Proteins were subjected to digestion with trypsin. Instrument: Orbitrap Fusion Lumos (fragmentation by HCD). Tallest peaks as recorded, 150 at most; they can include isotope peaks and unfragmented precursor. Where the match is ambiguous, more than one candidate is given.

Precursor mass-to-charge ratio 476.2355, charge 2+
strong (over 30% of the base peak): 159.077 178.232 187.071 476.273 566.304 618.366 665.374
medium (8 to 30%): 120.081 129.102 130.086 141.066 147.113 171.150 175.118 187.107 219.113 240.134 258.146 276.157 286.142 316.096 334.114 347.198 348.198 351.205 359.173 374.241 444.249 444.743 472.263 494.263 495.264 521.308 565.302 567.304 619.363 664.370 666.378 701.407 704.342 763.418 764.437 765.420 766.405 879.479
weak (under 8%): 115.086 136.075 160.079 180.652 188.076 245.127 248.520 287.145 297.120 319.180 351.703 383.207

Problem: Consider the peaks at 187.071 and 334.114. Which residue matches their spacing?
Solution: The observed gap, 147.043, agrees with the residue mass of methionine (M) with oxidation, 147.035.

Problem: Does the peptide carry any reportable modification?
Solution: Yes. Modification entry: oxidation on M3.

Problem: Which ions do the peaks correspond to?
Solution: 147.113 y1 +K; 374.241 y3 +NL; 521.308 y4 +F; 618.366 y5 +P; 383.207 y6 2+ +M[+15.9949]; 187.071 b2 +GE; 334.114 b3 +M[+15.9949]; 129.102 y1-H2O; 130.086 y1-NH3; 351.205 y6-CH4SO 2+; 316.096 b3-H2O; 159.077 a2; 359.173 PFN internal; 120.081 immonium F; 160.079 a2 M+1; 188.076 b2 M+1

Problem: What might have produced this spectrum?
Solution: GEM[+15.9949]PFNLK, probability 99%
Apparently also in the isolation window: ADVVAFAEK (2+), giving 276.157 y2; 286.142 b3; 494.263 y4; 565.302 y5; 664.370 y6